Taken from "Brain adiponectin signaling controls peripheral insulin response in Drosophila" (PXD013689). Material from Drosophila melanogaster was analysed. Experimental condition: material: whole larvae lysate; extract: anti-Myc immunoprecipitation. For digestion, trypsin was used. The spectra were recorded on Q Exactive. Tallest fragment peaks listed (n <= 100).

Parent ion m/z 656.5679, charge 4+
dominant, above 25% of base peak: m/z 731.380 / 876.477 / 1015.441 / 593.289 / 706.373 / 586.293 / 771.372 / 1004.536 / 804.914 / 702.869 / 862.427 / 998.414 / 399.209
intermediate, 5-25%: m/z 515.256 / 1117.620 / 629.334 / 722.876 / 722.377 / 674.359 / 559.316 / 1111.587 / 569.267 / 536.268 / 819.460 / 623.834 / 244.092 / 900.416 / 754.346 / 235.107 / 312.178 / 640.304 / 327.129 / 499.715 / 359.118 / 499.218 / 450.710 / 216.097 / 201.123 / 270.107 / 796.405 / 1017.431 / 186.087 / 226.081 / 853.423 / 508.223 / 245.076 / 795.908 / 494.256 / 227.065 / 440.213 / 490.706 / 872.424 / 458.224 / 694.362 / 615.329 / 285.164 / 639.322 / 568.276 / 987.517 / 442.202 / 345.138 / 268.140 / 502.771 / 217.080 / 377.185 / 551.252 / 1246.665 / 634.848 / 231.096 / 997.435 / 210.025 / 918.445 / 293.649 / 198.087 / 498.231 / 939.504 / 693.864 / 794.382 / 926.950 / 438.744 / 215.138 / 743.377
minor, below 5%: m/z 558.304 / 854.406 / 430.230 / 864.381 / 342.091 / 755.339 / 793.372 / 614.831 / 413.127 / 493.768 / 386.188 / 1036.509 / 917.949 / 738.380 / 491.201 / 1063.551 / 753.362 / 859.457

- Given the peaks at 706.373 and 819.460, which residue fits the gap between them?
  With a residue mass of 113.084, leucine or isoleucine (L/I) matches the gap of 113.087.

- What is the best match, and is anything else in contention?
  QRTEAANEDFGGTELQGLLGHSHR (prob. 0.99)

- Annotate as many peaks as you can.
    186.087 AN internal
  198.087 GGT-H2O internal
  216.097 GGT internal
  217.080 ED-CO internal
  226.081 NE-H2O internal
  227.065 ED-H2O internal
  231.096 TE internal
  244.092 NE internal
  245.076 ED internal
  268.140 b_2-NH3+
  285.164 b_2+
  293.649 b_5++
  312.178 y_2+
  345.138 GGTE internal
  359.118 NED internal
  377.185 b_7-H2O++
  386.188 b_7++
  399.209 y_3+
  430.230 y_8-NH3++
  438.744 y_8++
  442.202 b_8-NH3++
  450.710 b_8++
  493.768 y_9-H2O++
  494.256 y_9-NH3++
  498.231 b_4-NH3+
  499.218 b_9-H2O++
  499.715 b_9-NH3++
  502.771 y_9++
  508.223 b_9++
  515.256 b_4+
  536.268 y_4+
  559.316 y_10++
  569.267 b_5-NH3+
  586.293 b_5+
  593.289 y_5+
  614.831 y_11-H2O++
  623.834 y_11++
  639.322 b_6-H2O+
  640.304 b_6-NH3+
  674.359 y_12++
  693.864 y_13-H2O++
  694.362 y_13-NH3++
  702.869 y_13++
  706.373 y_6+
  722.377 y_14-H2O++
  722.876 y_14-H2O++ isotope
  731.380 y_14++
  743.377 a_7+
  753.362 b_7-H2O+
  754.346 b_7-NH3+
  771.372 b_7+
  795.908 y_15-H2O++
  796.405 y_15-NH3++
  804.914 y_15++
  819.460 y_7+
  853.423 y_16-H2O++
  859.457 y_8-NH3+
  862.427 y_16++
  872.424 a_8+
  876.477 y_8+
  900.416 b_8+
  917.949 y_17-H2O++
  918.445 y_17-H2O++ isotope
  926.950 y_17++
  987.517 y_9-NH3+
  997.435 b_9-H2O+
  998.414 b_9-NH3+
  1004.536 y_9+
  1015.441 b_9+
  1117.620 y_10+
  1246.665 y_11+

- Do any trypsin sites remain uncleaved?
  Uncut after R2; total 1.